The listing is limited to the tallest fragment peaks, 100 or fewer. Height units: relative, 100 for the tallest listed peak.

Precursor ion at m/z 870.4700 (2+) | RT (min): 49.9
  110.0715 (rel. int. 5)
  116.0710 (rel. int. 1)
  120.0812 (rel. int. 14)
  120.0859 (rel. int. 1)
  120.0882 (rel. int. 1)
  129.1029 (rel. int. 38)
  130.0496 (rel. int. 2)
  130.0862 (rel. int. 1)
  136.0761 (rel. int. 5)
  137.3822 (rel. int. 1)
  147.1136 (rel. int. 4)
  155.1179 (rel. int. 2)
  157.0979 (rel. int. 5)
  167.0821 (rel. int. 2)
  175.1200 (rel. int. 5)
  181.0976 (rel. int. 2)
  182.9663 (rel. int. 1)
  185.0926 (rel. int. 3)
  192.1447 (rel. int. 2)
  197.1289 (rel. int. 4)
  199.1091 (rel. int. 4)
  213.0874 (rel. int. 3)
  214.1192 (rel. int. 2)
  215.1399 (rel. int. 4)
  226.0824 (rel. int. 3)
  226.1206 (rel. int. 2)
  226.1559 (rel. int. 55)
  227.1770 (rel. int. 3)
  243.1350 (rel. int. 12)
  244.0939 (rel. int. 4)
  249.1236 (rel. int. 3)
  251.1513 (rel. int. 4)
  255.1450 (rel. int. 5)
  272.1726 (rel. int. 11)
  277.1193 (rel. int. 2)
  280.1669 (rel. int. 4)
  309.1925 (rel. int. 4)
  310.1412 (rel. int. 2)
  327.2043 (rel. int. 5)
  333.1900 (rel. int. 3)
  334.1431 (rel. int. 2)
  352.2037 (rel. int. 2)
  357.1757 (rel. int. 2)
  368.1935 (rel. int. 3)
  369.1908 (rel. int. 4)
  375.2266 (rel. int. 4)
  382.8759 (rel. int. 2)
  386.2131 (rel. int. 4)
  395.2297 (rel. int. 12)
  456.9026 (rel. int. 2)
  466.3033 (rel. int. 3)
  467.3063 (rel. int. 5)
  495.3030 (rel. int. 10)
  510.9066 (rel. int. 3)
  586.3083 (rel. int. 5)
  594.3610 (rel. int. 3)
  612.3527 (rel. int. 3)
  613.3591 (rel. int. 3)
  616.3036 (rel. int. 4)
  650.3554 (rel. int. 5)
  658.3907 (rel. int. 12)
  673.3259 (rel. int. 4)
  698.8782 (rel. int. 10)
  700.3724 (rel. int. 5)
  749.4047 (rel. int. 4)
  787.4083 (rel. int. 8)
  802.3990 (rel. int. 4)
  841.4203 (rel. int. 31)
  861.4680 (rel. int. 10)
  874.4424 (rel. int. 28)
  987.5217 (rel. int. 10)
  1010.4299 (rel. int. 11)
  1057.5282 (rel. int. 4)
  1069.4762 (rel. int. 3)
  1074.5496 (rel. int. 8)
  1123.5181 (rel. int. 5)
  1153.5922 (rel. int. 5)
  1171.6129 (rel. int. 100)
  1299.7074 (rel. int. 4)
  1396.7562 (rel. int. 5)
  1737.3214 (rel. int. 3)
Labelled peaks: [(175.1200, "y1 +R"), (272.1726, "y2 +P"), (386.2131, "y3 +N"), (700.3724, "y6 +SNL"), (787.4083, "y7 +S"), (874.4424, "y8 +S"), (987.5217, "y9 +I"), (1074.5496, "y10 +S"), (1171.6129, "y11 +P"), (586.3083, "y11^2"), (1299.7074, "y12 +K"), (650.3554, "y12^2"), (1396.7562, "y13 +P"), (698.8782, "y13^2"), (749.4047, "y14^2 +T"), (243.1350, "b2 +LE"), (255.1450, "y2-17"), (369.1908, "y3-17"), (1057.5282, "y10-17"), (1153.5922, "y11-18"), (215.1399, "a2"), (861.4680, "precursor-18^2"), (157.0979, "int(PS-28)"), (167.0821, "int(PS-18)"), (181.0976, "int(TP-18)"), (185.0926, "int(PS)"), (199.1091, "int(TP)"), (226.1559, "int(PK)"), (309.1925, "int(TPK-18)"), (327.2043, "int(TPK)")]
Top hit: LETPKPSISSSNLNPR
Conf.: 0.99
Modifications: none
Formula: C74H126N22O26
Theoretical neutral mass: 1738.9214 Da
Mass error: +2.3 ppm
Matched intensity: 57%
Bonds covered: 12 of 15
Measured neutral mass: 1738.925 Da
Residues the ladder does not order: L1-E2, S11-L13

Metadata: Organism: Homo sapiens. Frag. method: HCD.